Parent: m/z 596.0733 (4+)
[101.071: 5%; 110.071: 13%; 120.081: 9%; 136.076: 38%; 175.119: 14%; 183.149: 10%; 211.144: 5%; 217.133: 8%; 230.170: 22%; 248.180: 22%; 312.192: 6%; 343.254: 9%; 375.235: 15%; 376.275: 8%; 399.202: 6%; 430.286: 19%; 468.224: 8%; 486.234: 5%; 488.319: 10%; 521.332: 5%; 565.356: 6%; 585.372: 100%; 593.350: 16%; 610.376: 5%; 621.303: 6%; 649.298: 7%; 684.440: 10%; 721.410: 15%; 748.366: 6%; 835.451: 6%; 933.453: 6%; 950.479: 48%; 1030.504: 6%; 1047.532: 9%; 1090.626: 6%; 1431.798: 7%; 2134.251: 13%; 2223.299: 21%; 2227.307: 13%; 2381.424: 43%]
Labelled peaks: 175.119 y1 +R, 375.235 y3 +TV, 488.319 y4 +I, 585.372 y5 +P, 684.440 y6 +V, 1090.626 y10, 1431.798 y13 +PPF, 343.254 b1 +[TMT6plex]-L, 430.286 b2 +S, 593.350 b3 +Y, 721.410 b4 +Q, 835.451 b5 +N, 950.479 b6 +D, 1047.532 b7 +P, 933.453 b6-NH3, 1030.504 b7-NH3, 565.356 a3, 183.149 PI-CO internal, 211.144 PI internal, 312.192 PIT internal, 399.202 PPFG internal, 486.234 PPFGS internal, 649.298 PPFGSY internal, 101.071 imm(Q), 120.081 imm(F), 136.076 imm(Y), 230.170 intact tag
Best candidate: [TMT6plex]-LSYQNDPPFGSYVVPITVR - very strong, 99%
Modifications: a TMT 6/10/11-plex tag on the N-terminus
Calculated mass: 2380.2630 Da
Precursor error: +0.5 ppm
Share of listed intensity explained: 71%
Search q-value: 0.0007
Protein's organism: Homo sapiens
Residues the ladder does not order: P8-F9, G10-V13, T17-V18

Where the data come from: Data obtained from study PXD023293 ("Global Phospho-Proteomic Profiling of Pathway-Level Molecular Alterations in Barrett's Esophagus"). Biological source: Homo sapiens. Sample details: material: esophageal biopsy; multiplexed: Barrett's esophagus, paired adjacent normal and non-Barrett's control biopsies. Digestion enzyme: trypsin. Instrument | Q Exactive HF-X. Peaks come from MaxQuant's processed lists, in which most multiply charged fragments are given as 1+.